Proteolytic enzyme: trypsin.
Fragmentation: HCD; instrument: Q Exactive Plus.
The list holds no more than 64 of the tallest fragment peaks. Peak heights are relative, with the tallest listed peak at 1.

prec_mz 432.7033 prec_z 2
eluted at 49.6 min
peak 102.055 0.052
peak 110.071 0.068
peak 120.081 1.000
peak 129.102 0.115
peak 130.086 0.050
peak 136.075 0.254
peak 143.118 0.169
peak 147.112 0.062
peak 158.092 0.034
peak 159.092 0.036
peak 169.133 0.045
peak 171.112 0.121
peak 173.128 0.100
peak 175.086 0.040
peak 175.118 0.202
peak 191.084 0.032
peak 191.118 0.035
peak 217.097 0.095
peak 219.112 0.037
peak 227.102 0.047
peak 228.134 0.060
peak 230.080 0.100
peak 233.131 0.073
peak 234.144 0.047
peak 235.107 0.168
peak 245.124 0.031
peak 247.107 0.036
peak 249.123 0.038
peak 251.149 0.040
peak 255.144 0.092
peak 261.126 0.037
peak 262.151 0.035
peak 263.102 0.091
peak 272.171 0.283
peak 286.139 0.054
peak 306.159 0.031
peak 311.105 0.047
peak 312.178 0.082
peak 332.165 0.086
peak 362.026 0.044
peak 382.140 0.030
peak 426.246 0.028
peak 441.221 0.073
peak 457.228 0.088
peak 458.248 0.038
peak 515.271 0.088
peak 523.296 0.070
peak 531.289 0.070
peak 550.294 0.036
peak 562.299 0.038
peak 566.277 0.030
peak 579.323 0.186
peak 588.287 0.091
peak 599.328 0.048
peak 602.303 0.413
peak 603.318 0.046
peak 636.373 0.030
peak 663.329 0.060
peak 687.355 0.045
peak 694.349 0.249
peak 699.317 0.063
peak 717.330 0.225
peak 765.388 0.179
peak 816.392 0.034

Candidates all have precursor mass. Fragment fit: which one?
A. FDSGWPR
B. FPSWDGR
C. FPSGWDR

Result: A, FDSGWPR. Series b and y, matched ions: 7 for A, 4 for B and 4 for C.

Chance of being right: 99%
Ions assigned:
m/z 120.08: F immonium
m/z 158.09: y1-NH3
m/z 159.09: W immonium
m/z 175.12: y1
m/z 235.11: a2
m/z 255.14: y2-NH3
m/z 263.10: b2
m/z 272.17: y2
m/z 441.22: y3-NH3
m/z 458.25: y3
m/z 515.27: y4
m/z 602.30: y5
m/z 699.32: y6-H2O
m/z 717.33: y6